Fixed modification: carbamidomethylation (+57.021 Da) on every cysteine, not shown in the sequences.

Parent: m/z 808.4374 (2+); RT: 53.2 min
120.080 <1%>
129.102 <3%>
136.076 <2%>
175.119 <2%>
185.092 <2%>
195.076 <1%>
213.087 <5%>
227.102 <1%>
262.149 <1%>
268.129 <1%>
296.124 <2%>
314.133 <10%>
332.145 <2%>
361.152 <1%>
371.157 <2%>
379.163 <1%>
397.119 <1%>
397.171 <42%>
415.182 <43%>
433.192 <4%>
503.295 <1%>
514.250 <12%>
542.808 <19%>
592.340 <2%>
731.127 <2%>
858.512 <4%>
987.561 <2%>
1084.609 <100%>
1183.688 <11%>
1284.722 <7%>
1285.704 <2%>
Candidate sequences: {"[Acetyl]-STTTVPELK[GG]QISR": "99%"}
PTMs: acetylation on the N-terminus and a diglycine remnant of ubiquitin on K9
Precursor error: +1.6 ppm
Bond coverage: 8 of 12
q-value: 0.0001
Precursor neutral mass: 1614.860 Da
Assignments: y1 (175.119), b2-H2O (213.087), internal PE (227.102), y2 (262.149), b3-H2O (314.133), b3 (332.145), b4-H2O (415.182), b4 (433.192), y4 (503.295), b5-H2O (514.250), y8^2 (542.808), y9^2 (592.340), y6 (858.512), y7 (987.561), y8 (1084.609), y9 (1183.688), y10 (1284.722)

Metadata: The sample material stems from Mus musculus. Sample conditions: material: macrophages; treatment: interleukin-4; extract: K-ε-GG ubiquitin remnant peptide enrichment. The peptides come from proteins digested with trypsin. Instrument = Q Exactive; fragmentation = HCD.